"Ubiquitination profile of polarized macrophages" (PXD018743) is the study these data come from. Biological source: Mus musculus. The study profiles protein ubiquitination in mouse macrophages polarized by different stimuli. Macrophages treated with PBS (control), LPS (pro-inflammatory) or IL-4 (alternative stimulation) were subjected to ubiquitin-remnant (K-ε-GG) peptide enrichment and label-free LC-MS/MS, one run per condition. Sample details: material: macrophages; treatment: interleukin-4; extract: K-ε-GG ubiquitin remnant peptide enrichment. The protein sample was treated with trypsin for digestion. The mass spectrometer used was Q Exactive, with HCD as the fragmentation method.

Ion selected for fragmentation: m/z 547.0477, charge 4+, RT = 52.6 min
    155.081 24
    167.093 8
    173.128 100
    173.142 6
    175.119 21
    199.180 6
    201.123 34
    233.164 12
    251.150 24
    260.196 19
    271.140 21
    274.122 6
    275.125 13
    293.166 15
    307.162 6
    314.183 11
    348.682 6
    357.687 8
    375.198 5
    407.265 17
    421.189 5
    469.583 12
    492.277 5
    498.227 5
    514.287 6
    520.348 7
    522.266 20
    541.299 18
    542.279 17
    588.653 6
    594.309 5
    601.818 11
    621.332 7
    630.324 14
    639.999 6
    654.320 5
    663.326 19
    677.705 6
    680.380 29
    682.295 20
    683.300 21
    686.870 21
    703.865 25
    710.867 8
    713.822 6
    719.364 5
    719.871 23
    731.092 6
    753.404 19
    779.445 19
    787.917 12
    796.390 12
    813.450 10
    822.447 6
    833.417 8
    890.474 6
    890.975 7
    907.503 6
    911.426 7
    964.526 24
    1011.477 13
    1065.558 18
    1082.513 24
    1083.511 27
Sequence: GPLHHATVLGHTGQVC[+57.0215]LFLK
Probability: 99%
Alternative assignments: none close
Modified residues: carbamidomethylation on C16; Calculated mass: 2184.1626 Da; Precursor mass error: -0.4 ppm; Explained intensity: 39%; Bond coverage: 17 of 19; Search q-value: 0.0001; Species: Mus musculus; Residues the ladder does not order: G1-P2, L19-K20
What each peak is:
155.08 → b2
260.20 → y2
307.16 → b6²⁺
348.68 → b7-H2O²⁺
357.69 → b7²⁺
407.27 → y3
421.19 → int C[+57.0215]LF
469.58 → b14³⁺
492.28 → b10²⁺
514.29 → a5
520.35 → y4
542.28 → b5
601.82 → y10²⁺
621.33 → y11-H2O²⁺
630.32 → y11²⁺
640.00 → y17³⁺
677.71 → y18³⁺
680.38 → y5
686.87 → y12²⁺
703.87 → b14²⁺
753.40 → b15²⁺
779.45 → y6
822.45 → y15²⁺
833.42 → b16²⁺
890.47 → y7-NH3
890.98 → y16²⁺
907.50 → y7
964.53 → y8
1065.56 → y9